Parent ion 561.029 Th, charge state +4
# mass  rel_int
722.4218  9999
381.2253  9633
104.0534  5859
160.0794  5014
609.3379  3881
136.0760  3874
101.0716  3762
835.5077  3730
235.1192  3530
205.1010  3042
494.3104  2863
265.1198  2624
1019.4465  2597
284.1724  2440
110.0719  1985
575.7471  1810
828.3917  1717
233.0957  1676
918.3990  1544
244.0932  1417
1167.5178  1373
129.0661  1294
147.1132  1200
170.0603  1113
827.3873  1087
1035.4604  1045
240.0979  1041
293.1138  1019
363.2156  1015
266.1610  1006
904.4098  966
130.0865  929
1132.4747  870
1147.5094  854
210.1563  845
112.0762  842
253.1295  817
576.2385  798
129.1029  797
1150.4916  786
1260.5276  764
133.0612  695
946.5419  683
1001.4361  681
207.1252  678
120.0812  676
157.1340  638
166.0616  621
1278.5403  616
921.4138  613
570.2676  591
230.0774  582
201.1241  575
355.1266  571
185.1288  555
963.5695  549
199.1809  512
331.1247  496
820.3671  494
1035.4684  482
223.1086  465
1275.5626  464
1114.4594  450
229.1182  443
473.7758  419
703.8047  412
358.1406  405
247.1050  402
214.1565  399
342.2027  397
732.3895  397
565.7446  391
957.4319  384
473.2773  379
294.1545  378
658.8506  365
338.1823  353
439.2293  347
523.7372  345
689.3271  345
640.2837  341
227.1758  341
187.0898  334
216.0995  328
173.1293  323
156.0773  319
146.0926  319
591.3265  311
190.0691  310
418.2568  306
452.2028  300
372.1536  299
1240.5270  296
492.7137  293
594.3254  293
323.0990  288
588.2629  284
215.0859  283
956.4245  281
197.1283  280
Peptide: MTTVHSYTNDQQILDLPHK - almost certain
Elemental formula: C97H153N27O32S
Theoretical neutral mass: 2240.0896 Da
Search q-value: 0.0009
From protein: Glyceraldehyde-3-phosphate dehydrogenase 1 (gapA, P09124)
Position in protein: 175-193
Organism: Bacillus subtilis
Cleavage: one end was not made by the enzyme
Peaks accounted for: 147.1132 is y1 | 284.1724 is y2 | 381.2253 is y3 | 494.3104 is y4 | 609.3379 is y5 | 722.4218 is y6 | 835.5077 is y7 | 418.2568 is y7^2 | 963.5695 is y8 | 233.0957 is b2 | 570.2676 is b5 | 820.3671 is b7 | 921.4138 is b8 | 1035.4604 is b9 | 1150.4916 is b10 | 575.7471 is b10^2 | 1278.5403 is b11 | 703.8047 is b12^2 | 129.1029 is y1-18 | 130.0865 is y1-17 | 266.1610 is y2-18 | 363.2156 is y3-18 | 591.3265 is y5-18 | 946.5419 is y8-17 | 473.2773 is y8-18^2 | 473.7758 is y8-17^2 | 215.0859 is b2-18 | 452.2028 is b8-18^2 | 1132.4747 is b10-18 | 1260.5276 is b11-18 | 205.1010 is a2 | 173.1293 is internal-TV-28 | 199.1809 is internal-IL-28 | 201.1241 is internal-TV | 207.1252 is internal-PH-28 | 216.0995 is internal-TN | 227.1758 is internal-IL | 229.1182 is internal-LD | 230.0774 is internal-ND | 235.1192 is internal-PH | 244.0932 is internal-DQ | 265.1198 is internal-YT | 331.1247 is internal-TND | 338.1823 is internal-TVH | 342.2027 is internal-ILD | 372.1536 is internal-DQQ | 439.2293 is internal-TTVH | 101.0716 is imm Q | 104.0534 is imm M | 110.0719 is imm H | 136.0760 is imm Y

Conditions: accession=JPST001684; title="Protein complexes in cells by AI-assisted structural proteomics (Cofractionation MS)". The biological source of the sample is Bacillus subtilis subsp. subtilis str. 168. Peptides were generated by digestion with trypsin. The peptides were measured on Q Exactive.